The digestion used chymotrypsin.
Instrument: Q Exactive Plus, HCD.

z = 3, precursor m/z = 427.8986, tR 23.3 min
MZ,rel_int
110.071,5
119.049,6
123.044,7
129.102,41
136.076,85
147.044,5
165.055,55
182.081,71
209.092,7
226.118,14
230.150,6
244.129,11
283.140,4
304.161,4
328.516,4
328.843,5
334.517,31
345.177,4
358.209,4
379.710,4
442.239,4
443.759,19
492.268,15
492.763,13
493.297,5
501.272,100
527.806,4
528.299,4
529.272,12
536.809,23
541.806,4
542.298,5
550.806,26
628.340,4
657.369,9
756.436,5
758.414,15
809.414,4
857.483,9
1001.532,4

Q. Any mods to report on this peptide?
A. None.

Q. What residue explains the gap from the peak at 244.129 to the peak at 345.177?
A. The spacing comes out at 101.048. That corresponds to threonine (T), residue mass 101.048.

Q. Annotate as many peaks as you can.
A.
182.081  y1 +Y
809.414  y7
244.129  b2 +DK
345.177  b3 +T
443.759  b8²⁺
1001.532  b9 +D
501.272  b9²⁺
550.806  b10²⁺ +V
226.118  b2-H2O
542.298  b5-H2O
492.268  b9-H2O²⁺
492.763  b9-NH3²⁺
541.806  b10-H2O²⁺
230.150  int KT
442.239  int GRID
136.076  immonium Y

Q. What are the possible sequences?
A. DKTKSGRIDVY
Confidence in the match: 0.98

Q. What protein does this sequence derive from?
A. Peflin (PEF1, Q9UBV8), residues 164 to 174.

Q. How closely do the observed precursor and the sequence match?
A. Computed m/z 427.8981, giving +1.2 ppm error.